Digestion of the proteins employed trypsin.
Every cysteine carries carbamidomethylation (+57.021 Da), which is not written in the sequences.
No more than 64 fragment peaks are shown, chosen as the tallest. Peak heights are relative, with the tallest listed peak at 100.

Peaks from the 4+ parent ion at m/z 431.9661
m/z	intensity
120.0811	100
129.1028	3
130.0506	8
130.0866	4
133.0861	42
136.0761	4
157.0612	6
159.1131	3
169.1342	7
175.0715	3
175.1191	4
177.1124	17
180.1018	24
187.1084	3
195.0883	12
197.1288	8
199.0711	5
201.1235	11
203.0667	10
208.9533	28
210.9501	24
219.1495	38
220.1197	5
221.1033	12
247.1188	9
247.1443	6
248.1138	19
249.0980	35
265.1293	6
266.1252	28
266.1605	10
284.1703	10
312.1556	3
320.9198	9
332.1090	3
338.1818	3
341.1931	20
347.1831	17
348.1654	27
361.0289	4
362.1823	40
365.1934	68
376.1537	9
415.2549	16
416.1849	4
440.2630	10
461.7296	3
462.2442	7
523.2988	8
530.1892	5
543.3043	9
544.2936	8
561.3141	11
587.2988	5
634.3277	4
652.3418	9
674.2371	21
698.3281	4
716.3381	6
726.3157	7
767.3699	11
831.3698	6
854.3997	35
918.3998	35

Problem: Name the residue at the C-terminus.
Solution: Lysine (K).

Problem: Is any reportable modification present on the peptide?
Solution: Yes. Mods: oxidation on M11.

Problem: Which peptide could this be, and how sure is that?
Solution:
- QHVPVFVSDEM[Oxidation]VGHK - 0.99

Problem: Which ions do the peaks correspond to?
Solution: 120.0811 [immonium F]; 129.1028 [y1-H2O]; 130.0866 [y1-NH3]; 159.1131 [VS-CO internal]; 169.1342 [VP-CO internal]; 175.0715 [SD-CO internal]; 187.1084 [VS internal]; 195.0883 [GH internal]; 197.1288 [VP internal]; 203.0667 [SD internal]; 219.1495 [VF-CO internal]; 247.1443 [VF internal]; 248.1138 [b2-H2O]; 249.0980 [b2-NH3]; 266.1252 [b2]; 266.1605 [y2-H2O]; 284.1703 [y2]; 332.1090 [SDE internal]; 341.1931 [y3]; 347.1831 [b3-H2O]; 348.1654 [b3-NH3]; 365.1934 [b3]; 376.1537 [EM[Oxidation]V internal]; 416.1849 [y7 2+]; 440.2630 [y4]; 462.2442 [b4]; 523.2988 [y5-CH4SO]; 543.3043 [b5-H2O]; 544.2936 [b5-NH3]; 561.3141 [b5]; 587.2988 [y5]; 652.3418 [y6-CH4SO]; 698.3281 [y6-H2O]; 716.3381 [y6]; 767.3699 [y7-CH4SO]; 831.3698 [y7]; 854.3997 [y8-CH4SO]; 918.3998 [y8]

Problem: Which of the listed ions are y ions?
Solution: y2, y3, y4, y5, y6, y7 and y8.

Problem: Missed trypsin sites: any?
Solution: Zero.

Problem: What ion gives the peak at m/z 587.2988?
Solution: The peak at m/z 587.2988 comes from y5, that is, the last 5 residues (MVGHK), charge 1+.